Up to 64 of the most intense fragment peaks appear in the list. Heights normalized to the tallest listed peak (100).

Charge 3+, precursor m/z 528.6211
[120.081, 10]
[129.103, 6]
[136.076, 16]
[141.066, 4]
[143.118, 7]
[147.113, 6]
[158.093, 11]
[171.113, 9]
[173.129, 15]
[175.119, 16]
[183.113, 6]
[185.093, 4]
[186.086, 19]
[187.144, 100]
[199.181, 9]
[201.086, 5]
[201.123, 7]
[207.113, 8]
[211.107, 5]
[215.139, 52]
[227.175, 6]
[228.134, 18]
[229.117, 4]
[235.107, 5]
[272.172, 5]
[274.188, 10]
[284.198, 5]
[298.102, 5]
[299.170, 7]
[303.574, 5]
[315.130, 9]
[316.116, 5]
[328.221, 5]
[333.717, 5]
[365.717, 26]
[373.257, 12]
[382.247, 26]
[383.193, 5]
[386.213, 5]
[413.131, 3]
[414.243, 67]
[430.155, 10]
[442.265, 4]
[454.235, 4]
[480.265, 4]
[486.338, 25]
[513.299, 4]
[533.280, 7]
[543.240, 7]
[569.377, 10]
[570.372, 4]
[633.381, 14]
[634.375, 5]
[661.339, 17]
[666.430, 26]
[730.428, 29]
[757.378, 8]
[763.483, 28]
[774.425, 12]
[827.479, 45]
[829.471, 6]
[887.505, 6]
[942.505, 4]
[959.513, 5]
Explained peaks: y1-NH3 = 158.093; y1 = 175.119; internal-NA = 186.086; a2 = 187.144; internal-LI-CO = 199.181; internal-AE = 201.086; b2 = 215.139; internal-LI = 227.175; internal-IN = 228.134; y2 = 274.188; internal-AED-H2O = 298.102; internal-INA = 299.170; internal-NAE = 315.130; internal-AED = 316.116; b3 = 328.221; y6-CH4SO^2 = 333.717; y6^2 = 365.717; y3 = 373.257; y7-CH4SO^2 = 382.247; y7^2 = 414.243; internal-NAED = 430.155; b4 = 442.265; y4 = 486.338; b5 = 513.299; y5-CH4SO = 569.377; y5 = 633.381; y6-CH4SO = 666.430; y6 = 730.428; b7 = 757.378; y7-CH4SO = 763.483; y7 = 827.479; y8 = 942.505
Rank 1: TLINAEDPPM(+15.99)IVVR (confidence 0.99)
Mods: oxidation on M10
Theoretical neutral mass: 1582.8389 Da
Precursor error: +1.6 ppm
Intensity explained: 74%
Backbone bonds with an ion: 12 of 13
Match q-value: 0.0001
Neutral mass: 1582.841 Da
Residues the ladder does not order: T1-L2

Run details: Sample organism: Bos taurus. Proteolysis was carried out with trypsin. The mass spectrometer used for acquisition was Q Exactive HF.